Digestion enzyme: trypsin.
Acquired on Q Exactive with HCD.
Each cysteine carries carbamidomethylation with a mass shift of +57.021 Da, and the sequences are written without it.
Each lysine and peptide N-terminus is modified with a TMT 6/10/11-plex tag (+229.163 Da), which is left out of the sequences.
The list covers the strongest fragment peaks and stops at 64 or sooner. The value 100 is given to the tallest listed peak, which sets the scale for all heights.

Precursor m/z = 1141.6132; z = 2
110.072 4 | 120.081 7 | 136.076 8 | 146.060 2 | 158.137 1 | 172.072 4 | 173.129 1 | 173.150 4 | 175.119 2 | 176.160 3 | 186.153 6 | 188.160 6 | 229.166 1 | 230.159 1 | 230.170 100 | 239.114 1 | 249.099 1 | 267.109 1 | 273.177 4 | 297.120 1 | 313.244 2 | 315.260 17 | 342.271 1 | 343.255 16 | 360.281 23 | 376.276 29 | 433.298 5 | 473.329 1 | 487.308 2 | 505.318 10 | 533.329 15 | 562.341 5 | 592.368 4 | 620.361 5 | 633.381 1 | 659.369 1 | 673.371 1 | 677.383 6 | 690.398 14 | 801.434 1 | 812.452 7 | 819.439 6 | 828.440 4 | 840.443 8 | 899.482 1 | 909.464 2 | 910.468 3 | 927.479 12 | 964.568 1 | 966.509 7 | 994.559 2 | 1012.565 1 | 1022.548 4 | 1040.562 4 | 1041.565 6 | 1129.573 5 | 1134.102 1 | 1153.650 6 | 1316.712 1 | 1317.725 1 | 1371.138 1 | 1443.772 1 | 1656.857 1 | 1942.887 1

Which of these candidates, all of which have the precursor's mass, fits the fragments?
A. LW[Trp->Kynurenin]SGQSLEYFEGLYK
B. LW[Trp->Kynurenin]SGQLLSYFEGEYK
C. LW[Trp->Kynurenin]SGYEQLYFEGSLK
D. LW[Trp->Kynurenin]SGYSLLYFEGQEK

D, i.e. LW[Trp->Kynurenin]SGYSLLYFEGQEK. b and y ions matched: 5 for A, 5 for B, 6 for C and 16 for D.

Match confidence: strong
What each peak is: y1 at 376.276 | y2 at 505.318 | y3 at 633.381 | y4 at 690.398 | y5 at 819.439 | y6 at 966.509 | y7 at 1129.573 | b1 at 343.255 | b2 at 533.329 | b3 at 620.361 | b4 at 677.383 | b5 at 840.443 | b6 at 927.479 | b7 at 1040.562 | b8 at 1153.650 | b9 at 1316.712 | y2-H2O at 487.308 | y4-NH3 at 673.371 | y5-H2O at 801.434 | b4-H2O at 659.369 | b6-H2O at 909.464 | b7-H2O at 1022.548 | a1 at 315.260 | a3 at 592.368 | a5 at 812.452 | a6 at 899.482 | a7 at 1012.565 | F immonium at 120.081 | Y immonium at 136.076 | whole tag at 230.170 | b9 iso1 at 1317.725